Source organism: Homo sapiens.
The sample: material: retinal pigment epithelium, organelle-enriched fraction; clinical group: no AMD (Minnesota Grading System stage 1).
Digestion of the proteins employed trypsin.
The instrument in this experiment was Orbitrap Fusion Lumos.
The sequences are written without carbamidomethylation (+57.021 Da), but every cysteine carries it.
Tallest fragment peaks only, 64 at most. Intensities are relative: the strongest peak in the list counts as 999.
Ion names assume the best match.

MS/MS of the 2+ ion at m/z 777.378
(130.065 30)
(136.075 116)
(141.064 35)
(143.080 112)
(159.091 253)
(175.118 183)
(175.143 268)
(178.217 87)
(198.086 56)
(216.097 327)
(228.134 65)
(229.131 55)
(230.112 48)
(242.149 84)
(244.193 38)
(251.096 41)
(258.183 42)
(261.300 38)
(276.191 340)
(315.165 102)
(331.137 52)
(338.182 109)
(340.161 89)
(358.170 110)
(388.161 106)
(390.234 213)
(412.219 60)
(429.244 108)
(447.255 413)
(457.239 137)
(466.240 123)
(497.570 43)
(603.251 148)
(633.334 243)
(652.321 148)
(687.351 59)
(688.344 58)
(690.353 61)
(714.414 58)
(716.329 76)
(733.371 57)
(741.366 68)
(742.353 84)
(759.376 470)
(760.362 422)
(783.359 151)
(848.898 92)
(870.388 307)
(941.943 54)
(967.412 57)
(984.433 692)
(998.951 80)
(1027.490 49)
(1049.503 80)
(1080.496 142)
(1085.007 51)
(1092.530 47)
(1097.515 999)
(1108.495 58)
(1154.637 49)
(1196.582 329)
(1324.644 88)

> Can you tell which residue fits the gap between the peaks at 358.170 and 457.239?
The step is 99.069; valine (V) has residue mass 99.068 and matches it.

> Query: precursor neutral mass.
A neutral mass of 1552.741 Da follows from (m/z − 1.00728) × 2.

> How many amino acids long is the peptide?
Length: 13 residues.

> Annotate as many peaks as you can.
175.118 -> y1 +R | 338.182 -> y2 +Y | 466.240 -> y3 +Q | 652.321 -> y4 +W | 783.359 -> y5 +M | 870.388 -> y6 +S | 984.433 -> y7 +N | 1097.515 -> y8 +L | 1196.582 -> y9 +V | 1324.644 -> y10 +Q | 143.080 -> b2 +AA | 230.112 -> b3 +S | 358.170 -> b4 +Q | 457.239 -> b5 +V | 967.412 -> y7-NH3 | 1080.496 -> y8-NH3 | 340.161 -> b4-H2O | 429.244 -> a5 | 198.086 -> int. SQ-H2O | 216.097 -> int. SQ | 228.134 -> int. QV | 315.165 -> int. SQV | 136.075 -> imm. Y | 159.091 -> imm. W

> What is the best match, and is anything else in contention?
AASQVLNSMWQYR
Match confidence: 0.99

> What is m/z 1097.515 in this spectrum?
m/z 1097.515 = y8; the last 8 residues (LNSMWQYR), charge 1+.

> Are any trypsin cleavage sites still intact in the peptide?
No.

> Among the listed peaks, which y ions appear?
y1, y2, y3, y4, y5, y6, y7, y8, y9 and y10.